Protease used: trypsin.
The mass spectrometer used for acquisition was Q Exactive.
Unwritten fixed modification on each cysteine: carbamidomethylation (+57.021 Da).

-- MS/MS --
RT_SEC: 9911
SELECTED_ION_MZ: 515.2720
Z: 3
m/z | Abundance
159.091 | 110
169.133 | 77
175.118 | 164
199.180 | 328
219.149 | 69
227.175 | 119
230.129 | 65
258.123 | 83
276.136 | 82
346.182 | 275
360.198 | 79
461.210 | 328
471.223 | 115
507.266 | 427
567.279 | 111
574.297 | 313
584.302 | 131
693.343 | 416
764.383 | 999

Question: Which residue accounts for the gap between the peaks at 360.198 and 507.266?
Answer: That is a gap of 147.068, so it matches phenylalanine (F) (residue mass 147.068).

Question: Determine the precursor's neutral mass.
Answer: That works out to 1542.794 Da: (m/z − 1.00728) × 3.

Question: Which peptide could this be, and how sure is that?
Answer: ILADGNPVAWFQGR
Chance of being right: 99%

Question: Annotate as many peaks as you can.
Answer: 159.091 -> immonium W, 175.118 -> y1, 199.180 -> a2, 227.175 -> b2, 230.129 -> internal AW-CO, 258.123 -> internal AW, 276.136 -> internal FQ, 360.198 -> y3, 507.266 -> y4, 567.279 -> b6-NH3, 584.302 -> b6, 693.343 -> y5, 764.383 -> y6